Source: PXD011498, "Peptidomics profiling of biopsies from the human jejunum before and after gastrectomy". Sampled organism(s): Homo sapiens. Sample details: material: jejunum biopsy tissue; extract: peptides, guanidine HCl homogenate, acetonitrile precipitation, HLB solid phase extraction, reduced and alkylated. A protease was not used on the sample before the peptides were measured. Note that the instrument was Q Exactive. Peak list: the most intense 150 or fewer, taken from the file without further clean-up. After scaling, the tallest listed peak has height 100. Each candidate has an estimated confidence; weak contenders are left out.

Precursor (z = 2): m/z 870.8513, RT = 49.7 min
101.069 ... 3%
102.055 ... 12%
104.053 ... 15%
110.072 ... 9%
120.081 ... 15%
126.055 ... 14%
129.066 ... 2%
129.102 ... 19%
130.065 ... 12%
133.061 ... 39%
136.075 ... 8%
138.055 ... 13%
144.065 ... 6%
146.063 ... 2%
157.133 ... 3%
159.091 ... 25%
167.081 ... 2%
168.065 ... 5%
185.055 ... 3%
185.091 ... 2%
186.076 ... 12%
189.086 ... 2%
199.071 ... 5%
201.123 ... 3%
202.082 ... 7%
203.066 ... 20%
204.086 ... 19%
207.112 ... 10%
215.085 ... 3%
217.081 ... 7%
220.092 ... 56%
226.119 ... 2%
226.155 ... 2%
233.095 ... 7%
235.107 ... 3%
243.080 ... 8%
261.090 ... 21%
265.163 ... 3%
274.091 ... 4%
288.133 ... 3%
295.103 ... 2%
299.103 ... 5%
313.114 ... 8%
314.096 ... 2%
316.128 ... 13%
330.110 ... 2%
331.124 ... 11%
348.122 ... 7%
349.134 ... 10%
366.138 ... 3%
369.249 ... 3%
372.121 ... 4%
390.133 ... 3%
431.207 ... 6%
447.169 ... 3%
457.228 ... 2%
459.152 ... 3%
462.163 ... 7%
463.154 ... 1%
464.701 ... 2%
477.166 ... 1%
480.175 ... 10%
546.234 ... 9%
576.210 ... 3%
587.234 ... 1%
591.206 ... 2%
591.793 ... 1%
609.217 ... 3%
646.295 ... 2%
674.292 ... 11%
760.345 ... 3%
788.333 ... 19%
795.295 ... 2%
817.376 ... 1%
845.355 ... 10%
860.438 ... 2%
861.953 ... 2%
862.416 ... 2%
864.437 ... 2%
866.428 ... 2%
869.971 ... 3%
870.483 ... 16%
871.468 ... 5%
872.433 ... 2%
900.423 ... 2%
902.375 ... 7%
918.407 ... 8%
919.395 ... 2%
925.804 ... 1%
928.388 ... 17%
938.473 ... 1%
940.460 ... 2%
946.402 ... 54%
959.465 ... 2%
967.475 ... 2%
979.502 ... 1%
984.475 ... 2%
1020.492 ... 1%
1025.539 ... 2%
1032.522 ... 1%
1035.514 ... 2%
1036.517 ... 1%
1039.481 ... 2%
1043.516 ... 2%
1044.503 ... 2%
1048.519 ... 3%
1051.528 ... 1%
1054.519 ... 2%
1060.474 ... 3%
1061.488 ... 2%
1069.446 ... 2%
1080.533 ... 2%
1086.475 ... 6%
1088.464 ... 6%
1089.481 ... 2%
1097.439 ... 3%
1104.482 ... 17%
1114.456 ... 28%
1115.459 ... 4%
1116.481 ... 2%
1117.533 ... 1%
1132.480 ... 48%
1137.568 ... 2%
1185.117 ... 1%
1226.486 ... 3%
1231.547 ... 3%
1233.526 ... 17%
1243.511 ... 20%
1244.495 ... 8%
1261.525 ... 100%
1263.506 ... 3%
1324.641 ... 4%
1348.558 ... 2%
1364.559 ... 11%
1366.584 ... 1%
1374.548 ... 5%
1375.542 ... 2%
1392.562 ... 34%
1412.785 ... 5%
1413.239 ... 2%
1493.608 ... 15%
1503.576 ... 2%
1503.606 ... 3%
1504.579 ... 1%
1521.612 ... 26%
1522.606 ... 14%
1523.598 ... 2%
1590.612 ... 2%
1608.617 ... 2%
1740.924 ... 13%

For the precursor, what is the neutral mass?
The value is 1739.688 Da, the product of (m/z − 1.00728) and 2.

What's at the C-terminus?
Residue: asparagine (N).

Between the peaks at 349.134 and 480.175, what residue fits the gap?
The gap equals 131.041 and corresponds to methionine (M), which has a residue mass of 131.040.

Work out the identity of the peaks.
102.055 (imm E), 104.053 (imm M), 133.061 (y1), 146.063 (a1), 159.091 (imm W), 189.086 (ES-CO internal), 199.071 (ES-H2O internal), 202.082 (y2-H2O), 203.066 (y2-NH3), 217.081 (ES internal), 220.092 (y2), 233.095 (EM-CO internal), 243.080 (EM-H2O internal), 261.090 (EM internal), 288.133 (TW internal), 316.128 (WE internal), 330.110 (MES-H2O internal), 331.124 (y3-H2O), 348.122 (MES internal), 349.134 (y3), 372.121 (EME-H2O internal), 390.133 (EME internal), 431.207 (b3), 447.169 (WEM internal), 462.163 (y4-H2O), 464.701 (b8-H2O(2+)), 477.166 (EMES internal), 480.175 (y4), 546.234 (b4), 576.210 (WEME internal), 591.206 (y5-H2O), 609.217 (y5), 646.295 (a5), 674.292 (b5), 760.345 (a6), 788.333 (b6), 795.295 (y6), 845.355 (b7), 918.407 (a8), 928.388 (b8-H2O), 946.402 (b8), 1104.482 (a9), 1132.480 (b9), 1233.526 (a10), 1243.511 (b10-H2O), 1244.495 (b10-NH3), 1261.525 (b10), 1374.548 (b11-H2O), 1375.542 (b11-H2O 13C), 1392.562 (b11), 1493.608 (a12), 1503.606 (b12-H2O), 1521.612 (b12), 1522.606 (b12 13C), 1523.598 (b12 13C2)

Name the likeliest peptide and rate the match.
(ac)-MTRDQNGTWEMESN (99%)

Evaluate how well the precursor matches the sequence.
The calculated m/z is 870.8512, so the error is +0.1 ppm.

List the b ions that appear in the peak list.
b3, b4, b5, b6, b7, b8, b9, b10, b11 and b12.

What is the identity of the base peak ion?
m/z 1261.525, ion b10, the first 10 residues (MTRDQNGTWE), charge 1+.

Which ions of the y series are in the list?
y1, y2, y3, y4, y5 and y6.